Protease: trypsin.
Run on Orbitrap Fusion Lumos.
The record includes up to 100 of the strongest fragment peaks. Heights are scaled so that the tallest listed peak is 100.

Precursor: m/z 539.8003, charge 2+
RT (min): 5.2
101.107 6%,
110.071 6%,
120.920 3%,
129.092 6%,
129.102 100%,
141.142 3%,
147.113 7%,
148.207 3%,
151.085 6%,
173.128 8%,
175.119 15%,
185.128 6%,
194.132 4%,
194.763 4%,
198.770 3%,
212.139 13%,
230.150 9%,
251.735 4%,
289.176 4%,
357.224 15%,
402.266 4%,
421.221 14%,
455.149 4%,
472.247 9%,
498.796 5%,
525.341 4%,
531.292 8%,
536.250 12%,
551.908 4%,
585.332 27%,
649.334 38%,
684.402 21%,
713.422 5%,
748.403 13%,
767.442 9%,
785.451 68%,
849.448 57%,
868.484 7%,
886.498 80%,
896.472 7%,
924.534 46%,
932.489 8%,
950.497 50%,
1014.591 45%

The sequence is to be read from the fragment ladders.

Precursor record: m/z 539.8003 | charge 2+ | neutral mass 1077.586 Da.

y series, C-terminal end first, starting from the mass of water plus a proton (19.018):
y1 175.119: +156.101 = R
y3 421.221: +246.102 = maybe M(+15.99) + V; order not shown
y4 536.250: +115.029 = D
y5 649.334: +113.084 = L/I
y6 748.403: +99.069 = V
y7 849.448: +101.045 = T
y8 950.497: +101.049 = T
Step from the last y ion to MH+: 128.10 = K

Result: KTTVLD[gap 246.102]R, incomplete where a mass is shown. L = Leu or Ile.

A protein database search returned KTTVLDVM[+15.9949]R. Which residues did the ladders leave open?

- VM[+15.9949]: calculated 246.104, observed 246.102
Whole peptide: calculated 1077.585 Da, measured 1077.586.

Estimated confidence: firm
Fragment assignments:
101.107  a1
175.119  y1
212.139  b2-H2O
230.150  b2
357.224  y3-CH4SO
421.221  y3
525.341  b5-H2O
531.292  precursor-NH3++
536.250  y4
585.332  y5-CH4SO
649.334  y5
684.402  y6-CH4SO
748.403  y6
785.451  y7-CH4SO
849.448  y7
886.498  y8-CH4SO
932.489  y8-H2O
950.497  y8